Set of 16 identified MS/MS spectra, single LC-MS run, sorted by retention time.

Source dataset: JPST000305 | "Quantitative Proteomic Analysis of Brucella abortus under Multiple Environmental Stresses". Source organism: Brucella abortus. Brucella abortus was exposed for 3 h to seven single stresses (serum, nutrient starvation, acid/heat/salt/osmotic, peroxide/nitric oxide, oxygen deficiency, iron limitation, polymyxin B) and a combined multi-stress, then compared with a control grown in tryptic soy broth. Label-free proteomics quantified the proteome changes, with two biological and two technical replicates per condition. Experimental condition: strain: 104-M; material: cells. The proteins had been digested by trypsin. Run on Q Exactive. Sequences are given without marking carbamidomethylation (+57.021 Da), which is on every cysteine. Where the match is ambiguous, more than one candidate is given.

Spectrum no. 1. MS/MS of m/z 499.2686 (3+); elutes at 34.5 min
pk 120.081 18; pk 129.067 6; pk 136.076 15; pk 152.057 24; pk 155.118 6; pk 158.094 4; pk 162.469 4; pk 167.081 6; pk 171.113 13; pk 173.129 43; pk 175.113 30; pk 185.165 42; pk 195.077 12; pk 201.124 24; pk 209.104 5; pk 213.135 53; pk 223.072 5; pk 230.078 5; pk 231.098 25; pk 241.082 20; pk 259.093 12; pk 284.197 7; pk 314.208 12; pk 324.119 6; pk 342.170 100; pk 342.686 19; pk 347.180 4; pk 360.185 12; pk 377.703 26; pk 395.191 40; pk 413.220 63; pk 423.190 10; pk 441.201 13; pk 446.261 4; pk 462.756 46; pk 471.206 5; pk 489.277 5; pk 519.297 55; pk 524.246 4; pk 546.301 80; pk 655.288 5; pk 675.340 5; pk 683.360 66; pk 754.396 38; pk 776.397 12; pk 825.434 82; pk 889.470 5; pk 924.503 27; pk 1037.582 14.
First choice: EETVLVAAHGNSLR
Assignment confidence: 99%
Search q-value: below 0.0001 | Precursor neutral mass: 1494.784 Da | Order not fixed by the main ion series: T3-V4, N11-R14
Annotation: y8 at 825.434; y5 at 546.301; y6 at 683.360; y8^2 at 413.220; y10^2 at 519.297; y9^2 at 462.756; int TV-CO at 173.129; y7 at 754.396; y9 at 924.503; y7^2 at 377.703; a2 at 231.098; int TV at 201.124; b2-H2O at 241.082; y10 at 1037.582; int VA at 171.113; b4-H2O at 441.201; b2 at 259.093; int TVL at 314.208; int LVA at 284.197; y4 at 489.277; int AH at 209.104; y1-NH3 at 158.094

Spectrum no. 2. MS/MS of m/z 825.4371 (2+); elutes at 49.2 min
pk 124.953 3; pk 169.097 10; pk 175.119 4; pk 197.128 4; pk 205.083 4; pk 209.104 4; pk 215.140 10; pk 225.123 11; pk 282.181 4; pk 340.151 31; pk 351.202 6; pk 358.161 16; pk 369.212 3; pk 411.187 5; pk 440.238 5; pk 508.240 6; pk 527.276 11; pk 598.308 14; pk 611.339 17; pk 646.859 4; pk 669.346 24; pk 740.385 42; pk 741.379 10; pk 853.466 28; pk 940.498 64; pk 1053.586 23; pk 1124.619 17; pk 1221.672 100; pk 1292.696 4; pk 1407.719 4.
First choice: ELDAPALSLAAASGHAR
Assignment confidence: 99%
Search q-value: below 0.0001 | Precursor neutral mass: 1648.860 Da | Order not fixed by the main ion series: E1-D3, A12-S13, G14-A16
Annotation: y13 at 1221.672; y10 at 940.498; y8 at 740.385; b3-H2O at 340.151; y9 at 853.466; y7 at 669.346; y11 at 1053.586; y13^2 at 611.339; y12 at 1124.619; b3 at 358.161; y6 at 598.308; b2-H2O at 225.123; int AP at 169.097; a2 at 215.140; b5-H2O at 508.240; y4 at 440.238; b4-H2O at 411.187; int PAL at 282.181; y14^2 at 646.859; y1 at 175.119; int HA at 209.104; int PALS at 369.212

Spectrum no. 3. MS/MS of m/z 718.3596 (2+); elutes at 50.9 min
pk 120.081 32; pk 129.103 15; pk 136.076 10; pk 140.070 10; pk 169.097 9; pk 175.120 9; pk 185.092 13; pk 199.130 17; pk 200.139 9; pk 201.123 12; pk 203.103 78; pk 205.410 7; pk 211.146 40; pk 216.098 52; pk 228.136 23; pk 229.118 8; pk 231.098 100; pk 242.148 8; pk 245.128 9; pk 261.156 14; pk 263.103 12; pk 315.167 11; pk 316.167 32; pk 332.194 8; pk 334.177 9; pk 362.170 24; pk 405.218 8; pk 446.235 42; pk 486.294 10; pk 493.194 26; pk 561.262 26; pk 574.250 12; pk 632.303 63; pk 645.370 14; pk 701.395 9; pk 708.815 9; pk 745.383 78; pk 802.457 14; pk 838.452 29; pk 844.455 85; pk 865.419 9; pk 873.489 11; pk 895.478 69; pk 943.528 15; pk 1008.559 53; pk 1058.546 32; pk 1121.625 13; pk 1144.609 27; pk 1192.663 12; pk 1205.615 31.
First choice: TEFDVVLADGGANK
Assignment confidence: 99%
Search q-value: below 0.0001 | Precursor neutral mass: 1434.705 Da | Order not fixed by the main ion series: T1-E2, N13-K14
Annotation: b2 at 231.098; y9 at 844.455; y8 at 745.383; a2 at 203.103; y7 at 632.303; y5 at 446.235; immonium F at 120.081; y11 at 1058.546; y12 at 1205.615; b4 at 493.194; y6 at 561.262; int FDV at 362.170; y1-H2O at 129.103; y10 at 943.528; y2 at 261.156; b5-H2O at 574.250; int FD at 263.103; y3-NH3 at 315.167; y3 at 332.194
Likely co-fragmented peptide: FPAILGHEGAGIVR (2+), giving y1 at 175.120; b2 at 245.128; b3 at 316.167; y7 at 701.395; y8 at 838.452; y9 at 895.478; y10 at 1008.559

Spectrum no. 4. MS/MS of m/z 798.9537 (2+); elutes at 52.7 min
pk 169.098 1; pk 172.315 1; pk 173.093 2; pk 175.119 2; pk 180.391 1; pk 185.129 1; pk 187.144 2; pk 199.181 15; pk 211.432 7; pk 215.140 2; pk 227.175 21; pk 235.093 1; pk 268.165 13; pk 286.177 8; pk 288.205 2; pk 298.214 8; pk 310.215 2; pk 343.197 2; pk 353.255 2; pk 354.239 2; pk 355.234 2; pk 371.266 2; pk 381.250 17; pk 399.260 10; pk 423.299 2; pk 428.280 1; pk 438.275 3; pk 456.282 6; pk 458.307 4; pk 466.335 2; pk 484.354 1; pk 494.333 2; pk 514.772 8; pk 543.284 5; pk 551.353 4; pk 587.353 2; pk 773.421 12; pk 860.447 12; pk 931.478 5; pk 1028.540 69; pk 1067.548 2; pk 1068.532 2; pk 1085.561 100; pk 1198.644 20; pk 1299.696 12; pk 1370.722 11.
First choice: ILATLGPASGEEAVIR
Assignment confidence: 99%
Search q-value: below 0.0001 | Precursor neutral mass: 1595.893 Da | Order not fixed by the main ion series: G10-E11, A13-V14
Annotation: y11 at 1085.561; y10 at 1028.540; b2 at 227.175; y12 at 1198.644; b4-H2O at 381.250; a2 at 199.181; int LGP at 268.165; y8 at 860.447; y7 at 773.421; y13 at 1299.696; y14 at 1370.722; b4 at 399.260; int LAT at 286.177; y10^2 at 514.772; b3 at 298.214; y11^2 at 543.284; y9 at 931.478; b6-H2O at 551.353; y4 at 458.307; b5-H2O at 494.333; a4 at 371.266; int ATLG at 343.197; int TL at 215.140; int AT at 173.093; y11-H2O at 1067.548; y2 at 288.205; y1 at 175.119; y5 at 587.353; int TL-CO at 187.144; y11-NH3 at 1068.532; int LA at 185.129; int PA at 169.098

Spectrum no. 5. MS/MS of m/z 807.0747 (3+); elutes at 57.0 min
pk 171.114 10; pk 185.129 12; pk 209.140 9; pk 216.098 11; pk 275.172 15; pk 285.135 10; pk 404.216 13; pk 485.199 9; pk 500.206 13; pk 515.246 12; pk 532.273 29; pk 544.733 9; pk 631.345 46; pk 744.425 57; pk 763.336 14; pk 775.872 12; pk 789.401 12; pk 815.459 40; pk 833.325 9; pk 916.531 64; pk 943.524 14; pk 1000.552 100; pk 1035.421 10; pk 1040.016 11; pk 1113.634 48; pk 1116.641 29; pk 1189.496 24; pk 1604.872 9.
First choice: TNDTAGDGTTTATVLGQAIVQEGAK
Assignment confidence: 99%
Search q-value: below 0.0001 | Precursor neutral mass: 2418.202 Da | Order not fixed by the main ion series: T1-N2, D3-T9, A12-V14, G23-K25
Annotation: y10 at 1000.552; y7 at 744.425; y11 at 1113.634; y6 at 631.345; y8 at 815.459; y5 at 532.273; b13-H2O at 1189.496; y3 at 275.172; y9 at 943.524; y4 at 404.216; y5-NH3 at 515.246; int AI at 185.129; b2 at 216.098; b11 at 1035.421; int LG at 171.114; b5-H2O at 485.199; b9 at 833.325

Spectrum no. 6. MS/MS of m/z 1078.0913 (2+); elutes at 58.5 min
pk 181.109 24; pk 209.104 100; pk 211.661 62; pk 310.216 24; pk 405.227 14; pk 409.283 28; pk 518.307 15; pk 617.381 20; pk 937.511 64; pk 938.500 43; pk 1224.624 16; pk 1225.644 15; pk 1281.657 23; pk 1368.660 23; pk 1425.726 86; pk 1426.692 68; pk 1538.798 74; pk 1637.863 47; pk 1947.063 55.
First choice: HAPVIVIGSGPAGYTAAIYAAR
Assignment confidence: 90%
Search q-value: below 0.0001 | Precursor neutral mass: 2154.168 Da | Order not fixed by the main ion series: H1-A2, P3-V4, G8-S9, P11-R22
Annotation: b2 at 209.104; y15 at 1425.726; y16 at 1538.798; y20 at 1947.063; y17 at 1637.863; int PVIV at 409.283; a2 at 181.109; y13 at 1281.657; b6 at 617.381; y12 at 1224.624; b5 at 518.307; b4 at 405.227

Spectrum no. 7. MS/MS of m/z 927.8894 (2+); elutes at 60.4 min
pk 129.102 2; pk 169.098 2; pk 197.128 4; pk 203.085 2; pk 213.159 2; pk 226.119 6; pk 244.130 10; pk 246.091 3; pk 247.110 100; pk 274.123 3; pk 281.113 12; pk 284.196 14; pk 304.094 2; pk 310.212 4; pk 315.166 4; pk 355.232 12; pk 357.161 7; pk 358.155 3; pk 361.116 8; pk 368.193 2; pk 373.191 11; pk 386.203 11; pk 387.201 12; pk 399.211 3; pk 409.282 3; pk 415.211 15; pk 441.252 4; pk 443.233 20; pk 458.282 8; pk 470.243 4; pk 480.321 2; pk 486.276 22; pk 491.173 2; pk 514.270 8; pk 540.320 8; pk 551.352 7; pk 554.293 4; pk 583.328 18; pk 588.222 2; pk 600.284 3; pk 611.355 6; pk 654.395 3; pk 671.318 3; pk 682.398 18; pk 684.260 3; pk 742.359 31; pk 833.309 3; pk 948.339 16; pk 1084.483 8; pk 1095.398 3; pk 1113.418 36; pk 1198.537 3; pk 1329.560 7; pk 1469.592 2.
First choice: KDAAPAGMPGGMGGMGGMDF
Assignment confidence: 90%
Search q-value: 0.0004 | Precursor neutral mass: 1853.764 Da | Order not fixed by the main ion series: K1-D2, P5-A6, G7-M8, P9-M12, M15-M18, D19-F20
Annotation: y12 at 1113.418; b8 at 742.359; y2 at 281.113; b4 at 386.203; b2 at 244.130; int GGMD at 361.116; b12 at 1084.483; int PAGM at 357.161; b2-H2O at 226.119; b6 at 554.293; b3 at 315.166; b14 at 1198.537; y12-H2O at 1095.398; int GGM at 246.091; b4-H2O at 368.193; int GMD at 304.094

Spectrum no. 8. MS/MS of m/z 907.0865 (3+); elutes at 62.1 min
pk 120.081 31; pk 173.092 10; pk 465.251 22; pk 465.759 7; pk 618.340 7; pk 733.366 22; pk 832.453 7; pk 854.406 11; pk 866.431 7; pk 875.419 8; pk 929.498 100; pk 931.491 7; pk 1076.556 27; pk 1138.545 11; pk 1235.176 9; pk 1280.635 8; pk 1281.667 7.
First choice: ATIGNM[Oxidation]GPEYGATCGFFPVDQETLK
Assignment confidence: 90%
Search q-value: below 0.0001 | Precursor neutral mass: 2718.238 Da | Order not fixed by the main ion series: A1-T2, I3-C14, G15-F16, Q21-K25
Annotation: y8 at 929.498; immonium F at 120.081; y9 at 1076.556; y6 at 733.366; y8^2 at 465.251; b2 at 173.092; y11 at 1280.635; y7 at 832.453; y5 at 618.340

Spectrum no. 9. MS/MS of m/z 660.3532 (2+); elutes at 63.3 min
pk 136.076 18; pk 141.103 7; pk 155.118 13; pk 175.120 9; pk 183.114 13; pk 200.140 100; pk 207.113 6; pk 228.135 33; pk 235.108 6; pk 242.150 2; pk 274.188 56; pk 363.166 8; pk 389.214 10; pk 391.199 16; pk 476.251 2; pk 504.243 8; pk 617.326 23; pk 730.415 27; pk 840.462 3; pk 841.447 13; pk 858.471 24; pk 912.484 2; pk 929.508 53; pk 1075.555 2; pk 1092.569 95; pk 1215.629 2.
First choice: NIYAQIIDDVR
Assignment confidence: 99%
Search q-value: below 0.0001 | Precursor neutral mass: 1318.692 Da | Order not fixed by the main ion series: N1-I2
Annotation: a2 at 200.140; y9 at 1092.569; y2 at 274.188; y8 at 929.508; b2 at 228.135; y6 at 730.415; y7 at 858.471; y5 at 617.326; immonium Y at 136.076; b3 at 391.199; y7-NH3 at 841.447; y3 at 389.214; y1 at 175.120; int YAQ at 363.166; y4 at 504.243; int YA at 235.108; int YA-CO at 207.113; y7-H2O at 840.462; y9-NH3 at 1075.555; int IYAQ at 476.251; int QI at 242.150; y8-NH3 at 912.484

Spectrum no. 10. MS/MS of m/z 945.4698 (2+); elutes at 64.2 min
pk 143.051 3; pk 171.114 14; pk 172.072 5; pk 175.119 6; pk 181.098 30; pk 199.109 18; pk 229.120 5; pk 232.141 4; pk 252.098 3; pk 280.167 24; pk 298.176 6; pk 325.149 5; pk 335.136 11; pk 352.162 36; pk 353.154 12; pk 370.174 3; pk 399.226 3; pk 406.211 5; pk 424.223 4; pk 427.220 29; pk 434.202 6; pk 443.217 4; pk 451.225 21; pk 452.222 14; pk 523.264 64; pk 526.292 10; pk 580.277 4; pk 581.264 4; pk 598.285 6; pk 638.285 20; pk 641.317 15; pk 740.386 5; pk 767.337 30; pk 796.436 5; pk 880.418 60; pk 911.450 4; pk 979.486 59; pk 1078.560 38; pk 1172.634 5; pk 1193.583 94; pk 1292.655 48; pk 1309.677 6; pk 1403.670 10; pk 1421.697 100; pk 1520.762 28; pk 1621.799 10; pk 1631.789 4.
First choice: GNPTVEVDVVLEDGSFGR
Assignment confidence: 99%
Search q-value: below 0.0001 | Precursor neutral mass: 1888.925 Da | Order not fixed by the main ion series: G1-N2, G14-F16
Annotation: y13 at 1421.697; y11 at 1193.583; y5 at 523.264; y8 at 880.418; y9 at 979.486; y12 at 1292.655; y10 at 1078.560; b4-H2O at 352.162; int PT-H2O at 181.098; y7 at 767.337; int PTVE at 427.220; y14 at 1520.762; int PTV-H2O at 280.167; y6 at 638.285; int PT at 199.109; int PTVEVD at 641.317; int PT-CO at 171.114; int PTVEV at 526.292; y15 at 1621.799; b6 at 598.285; int PTV at 298.176; y1 at 175.119; b2 at 172.072; int VE at 229.120; b6-NH3 at 581.264; y2 at 232.141; b6-H2O at 580.277; int VEVD at 443.217; b9 at 911.450; b3-NH3 at 252.098; b4 at 370.174

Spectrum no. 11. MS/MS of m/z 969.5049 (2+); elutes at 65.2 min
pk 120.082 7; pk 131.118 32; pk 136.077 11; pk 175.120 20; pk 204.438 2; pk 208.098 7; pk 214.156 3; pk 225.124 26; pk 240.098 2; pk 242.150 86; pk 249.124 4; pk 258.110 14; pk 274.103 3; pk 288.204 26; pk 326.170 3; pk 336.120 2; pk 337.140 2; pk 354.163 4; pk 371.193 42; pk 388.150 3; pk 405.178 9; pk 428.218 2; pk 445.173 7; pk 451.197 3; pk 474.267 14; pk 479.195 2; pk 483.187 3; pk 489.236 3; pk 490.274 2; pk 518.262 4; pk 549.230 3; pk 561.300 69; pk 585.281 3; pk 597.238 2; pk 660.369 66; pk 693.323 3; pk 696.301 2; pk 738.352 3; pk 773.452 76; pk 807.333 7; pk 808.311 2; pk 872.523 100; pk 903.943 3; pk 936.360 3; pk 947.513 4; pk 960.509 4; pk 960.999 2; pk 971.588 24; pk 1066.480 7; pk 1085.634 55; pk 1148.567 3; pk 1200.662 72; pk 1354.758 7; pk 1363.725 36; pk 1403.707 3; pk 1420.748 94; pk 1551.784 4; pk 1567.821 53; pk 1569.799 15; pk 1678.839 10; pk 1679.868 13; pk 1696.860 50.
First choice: LQEFGYDNVVIVSGELR
Assignment confidence: 99%
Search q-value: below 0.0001 | Precursor neutral mass: 1936.995 Da | Order not fixed by the main ion series: L1-Q2, G14-E15
Annotation: y8 at 872.523; y13 at 1420.748; b2 at 242.150; y7 at 773.452; y11 at 1200.662; y5 at 561.300; y6 at 660.369; y10 at 1085.634; y14 at 1567.821; y15 at 1696.860; b3 at 371.193; y12 at 1363.725; b2-NH3 at 225.124; y2 at 288.204; y9 at 971.588; y1 at 175.120; int QE at 258.110; y4 at 474.267; immonium Y at 136.077; y15-H2O at 1678.839; int QEF at 405.178; immonium F at 120.082; b9 at 1066.480; b3-NH3 at 354.163; b4 at 518.262; int FGYD at 483.187; b6 at 738.352; int SGE at 274.103; a2 at 214.156; prec-NH3^2 at 960.999; int DNVV at 428.218; int QE-H2O at 240.098; int GYD at 336.120

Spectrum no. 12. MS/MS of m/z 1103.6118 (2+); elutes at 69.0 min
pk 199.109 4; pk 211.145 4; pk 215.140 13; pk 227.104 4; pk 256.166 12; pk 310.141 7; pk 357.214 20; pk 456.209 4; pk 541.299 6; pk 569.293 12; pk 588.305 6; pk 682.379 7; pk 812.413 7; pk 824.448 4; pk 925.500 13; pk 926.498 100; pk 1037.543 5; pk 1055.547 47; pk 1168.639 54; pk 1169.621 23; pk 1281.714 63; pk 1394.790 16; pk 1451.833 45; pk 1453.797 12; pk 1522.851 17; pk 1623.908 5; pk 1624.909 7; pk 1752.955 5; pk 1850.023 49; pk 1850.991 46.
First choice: AAITPETAGILLEPIQGEGGLR
Assignment confidence: 99%
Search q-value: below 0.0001 | Precursor neutral mass: 2205.209 Da | Order not fixed by the main ion series: A1-I3, P14-Q16, G17-R22
Annotation: y9 at 926.498; y12 at 1281.714; y11 at 1168.639; y18 at 1850.023; y10 at 1055.547; y14 at 1451.833; b4 at 357.214; y15 at 1522.851; y13 at 1394.790; int IT at 215.140; b10 at 925.500; int PETAGI at 569.293; b3 at 256.166; b9 at 812.413; y16+i at 1624.909; y6 at 588.305; y10-H2O at 1037.543; y16 at 1623.908; y17 at 1752.955; int PETAG at 456.209; int PI at 211.145; int PE at 227.104; int TP at 199.109

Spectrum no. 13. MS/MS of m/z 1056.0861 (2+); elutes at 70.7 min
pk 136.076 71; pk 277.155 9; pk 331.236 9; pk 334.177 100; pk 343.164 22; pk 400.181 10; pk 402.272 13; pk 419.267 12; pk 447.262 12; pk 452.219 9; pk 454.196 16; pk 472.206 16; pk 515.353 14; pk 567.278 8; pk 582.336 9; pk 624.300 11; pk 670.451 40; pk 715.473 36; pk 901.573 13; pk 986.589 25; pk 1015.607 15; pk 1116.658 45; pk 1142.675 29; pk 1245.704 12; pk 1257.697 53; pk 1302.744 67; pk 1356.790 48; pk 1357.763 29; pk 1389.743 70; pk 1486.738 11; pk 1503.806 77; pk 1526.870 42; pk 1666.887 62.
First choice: ELNDLGLVDGVTTNPSLILK
Assignment confidence: 90%
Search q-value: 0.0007 | Precursor neutral mass: 2110.158 Da | Order not fixed by the main ion series: E1-D4, G6-L7, G10-V11, T12-N14, P15-K20
Annotation: y12 at 1257.697; y13 at 1356.790; y15 at 1526.870; y6 at 670.451; y11 at 1142.675; y9 at 986.589; b4-H2O at 454.196; b4 at 472.206; b6-H2O at 624.300; int NDLG at 400.181; b5-H2O at 567.278
Likely co-fragmented peptide: LGYLYNSGETNSVSLLAALK (2+), giving y3 at 331.236; b3 at 334.177; y4 at 402.272; b4 at 447.262; y5 at 515.353; y7 at 715.473; y9 at 901.573; y11 at 1116.658; y12 at 1245.704; y15 at 1503.806

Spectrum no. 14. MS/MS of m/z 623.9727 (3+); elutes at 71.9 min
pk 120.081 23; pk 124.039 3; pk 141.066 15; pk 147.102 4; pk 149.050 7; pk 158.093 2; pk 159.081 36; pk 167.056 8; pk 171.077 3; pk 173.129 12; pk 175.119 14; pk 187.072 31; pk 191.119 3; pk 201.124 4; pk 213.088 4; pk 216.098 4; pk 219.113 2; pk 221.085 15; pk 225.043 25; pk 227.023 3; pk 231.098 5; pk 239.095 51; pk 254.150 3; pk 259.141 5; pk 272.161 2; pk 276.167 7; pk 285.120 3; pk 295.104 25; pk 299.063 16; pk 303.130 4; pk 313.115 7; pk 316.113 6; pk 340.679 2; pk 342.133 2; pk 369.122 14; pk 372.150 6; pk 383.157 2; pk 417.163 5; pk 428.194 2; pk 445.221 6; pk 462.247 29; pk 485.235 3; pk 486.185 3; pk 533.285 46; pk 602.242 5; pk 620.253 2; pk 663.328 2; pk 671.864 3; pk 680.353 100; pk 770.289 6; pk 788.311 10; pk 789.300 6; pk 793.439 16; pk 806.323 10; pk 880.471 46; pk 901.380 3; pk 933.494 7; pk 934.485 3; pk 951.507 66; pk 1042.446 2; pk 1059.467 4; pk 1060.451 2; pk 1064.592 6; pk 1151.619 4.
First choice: GEETSTNSIASIFAWTR
Assignment confidence: 99%
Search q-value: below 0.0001 | Precursor neutral mass: 1868.896 Da | Order not fixed by the main ion series: G1-E2, S5-N7
Annotation: y5 at 680.353; y8 at 951.507; y7 at 880.471; y4 at 533.285; b2 at 187.072; y3 at 462.247; immonium F at 120.081; y6 at 793.439; y1 at 175.119; int SI-CO at 173.129; b8-H2O at 788.311; b8 at 806.323; y2 at 276.167; y8-H2O at 933.494; y3-NH3 at 445.221; b3 at 316.113; y9 at 1064.592; y2-NH3 at 259.141; b4 at 417.163; int ET at 231.098; b11-H2O at 1059.467; y10 at 1151.619; int SI at 201.124; int ET-H2O at 213.088; int TN at 216.098; int STN at 303.130; y8-NH3 at 934.485; int FA-CO at 191.119; b5-H2O at 486.185; int SIA-H2O at 254.150; int STN-H2O at 285.120; int FA at 219.113; y5^2 at 340.679; y1-NH3 at 158.093; b11-NH3 at 1060.451; int SIA at 272.161; y5-NH3 at 663.328

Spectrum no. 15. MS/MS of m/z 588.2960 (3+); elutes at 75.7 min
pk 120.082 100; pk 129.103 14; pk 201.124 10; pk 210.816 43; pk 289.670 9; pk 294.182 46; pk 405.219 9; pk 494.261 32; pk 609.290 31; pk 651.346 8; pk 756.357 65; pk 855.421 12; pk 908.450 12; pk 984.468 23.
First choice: FKDIFQEVFDAEFK
Assignment confidence: 99%
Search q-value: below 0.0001 | Precursor neutral mass: 1761.866 Da | Order not fixed by the main ion series: F1-F5, A11-E12, F13-K14
Annotation: immonium F at 120.082; y6 at 756.357; y2 at 294.182; y4 at 494.261; y5 at 609.290; y8 at 984.468; y1-H2O at 129.103; b7 at 908.450; y7 at 855.421; y3-H2O at 405.219; b5 at 651.346

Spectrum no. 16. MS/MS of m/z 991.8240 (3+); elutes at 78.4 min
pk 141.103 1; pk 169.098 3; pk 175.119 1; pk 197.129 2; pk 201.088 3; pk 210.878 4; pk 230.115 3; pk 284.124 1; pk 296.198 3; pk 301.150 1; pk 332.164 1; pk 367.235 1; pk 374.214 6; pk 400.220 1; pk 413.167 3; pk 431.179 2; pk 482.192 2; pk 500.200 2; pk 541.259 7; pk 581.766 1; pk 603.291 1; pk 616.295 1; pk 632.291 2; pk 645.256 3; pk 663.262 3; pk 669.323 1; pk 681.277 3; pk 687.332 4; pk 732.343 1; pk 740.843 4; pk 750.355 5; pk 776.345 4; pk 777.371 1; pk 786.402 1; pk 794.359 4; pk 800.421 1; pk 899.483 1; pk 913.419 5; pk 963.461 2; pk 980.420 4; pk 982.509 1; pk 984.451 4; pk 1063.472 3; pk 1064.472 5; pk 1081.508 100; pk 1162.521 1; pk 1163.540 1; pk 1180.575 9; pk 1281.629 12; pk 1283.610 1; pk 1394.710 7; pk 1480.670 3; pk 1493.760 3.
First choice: ETAESYLGETVTQAVITVPAYFNDAQR
Assignment confidence: 99%
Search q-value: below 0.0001 | Precursor neutral mass: 2972.450 Da | Order not fixed by the main ion series: E1-E4, S5-Y6, G8-E9, T10-A14, N23-D24, A25-Q26
Annotation: y9 at 1081.508; y11 at 1281.629; y10 at 1180.575; y12 at 1394.710; y9^2 at 541.259; y3 at 374.214; y7 at 913.419; y6 at 750.355; y9-NH3 at 1064.472; b7-H2O at 776.345; b7 at 794.359; y8 at 984.451; b9 at 980.420; b6-H2O at 663.262; b4-H2O at 413.167; b14 at 1480.670; int PA at 169.098; int AE at 201.088; b6 at 681.277; b10-H2O at 1063.472; int TQ at 230.115; y13 at 1493.760; int VP at 197.129; b4 at 431.179; b5-H2O at 500.200; b11-H2O at 1162.521; int TQA at 301.150; y10-NH3 at 1163.540; y6-H2O at 732.343; y1 at 175.119; int VTQA at 400.220; b3-H2O at 284.124; int PAY at 332.164; y5 at 603.291; int PA-CO at 141.103